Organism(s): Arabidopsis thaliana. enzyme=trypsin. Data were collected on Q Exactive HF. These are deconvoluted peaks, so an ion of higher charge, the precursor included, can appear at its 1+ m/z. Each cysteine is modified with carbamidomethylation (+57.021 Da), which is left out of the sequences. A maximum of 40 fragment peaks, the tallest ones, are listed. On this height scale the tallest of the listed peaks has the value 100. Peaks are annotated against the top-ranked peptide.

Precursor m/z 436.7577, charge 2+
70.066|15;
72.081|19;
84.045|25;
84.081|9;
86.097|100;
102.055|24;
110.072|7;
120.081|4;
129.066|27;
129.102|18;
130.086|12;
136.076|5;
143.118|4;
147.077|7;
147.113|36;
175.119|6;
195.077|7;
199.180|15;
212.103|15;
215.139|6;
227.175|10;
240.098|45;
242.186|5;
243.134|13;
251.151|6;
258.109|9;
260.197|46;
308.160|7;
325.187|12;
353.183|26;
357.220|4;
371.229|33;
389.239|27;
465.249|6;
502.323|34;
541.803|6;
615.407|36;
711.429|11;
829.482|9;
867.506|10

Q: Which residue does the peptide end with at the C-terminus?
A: K = lysine.

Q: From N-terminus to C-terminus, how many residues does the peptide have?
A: Residues: 7.

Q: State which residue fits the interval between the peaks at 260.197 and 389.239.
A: Spacing 129.042 -> glutamate (E), residue mass 129.043.

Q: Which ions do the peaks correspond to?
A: 147.113 [y1 +K], 260.197 [y2 +L], 389.239 [y3 +E], 502.323 [y4 +L], 615.407 [y5 +L], 258.109 [b2 +EQ], 129.102 [y1-18], 130.086 [y1-17], 242.186 [y2-18], 371.229 [y3-18], 240.098 [b2-18], 353.183 [b3-18], 102.055 [a1], 199.180 [LL-28 internal], 215.139 [LE-28 internal], 227.175 [LL internal], 243.134 [LE internal], 84.045 [imm E-18], 84.081 [imm K-17], 86.097 [imm L/I]

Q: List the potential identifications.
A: EQLLELK
Assignment confidence: 0.99

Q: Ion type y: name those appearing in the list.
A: y1, y2, y3, y4 and y5.

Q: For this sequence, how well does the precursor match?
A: The computed m/z is 436.7580; the error is therefore -0.7 ppm.

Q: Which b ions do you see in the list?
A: b2.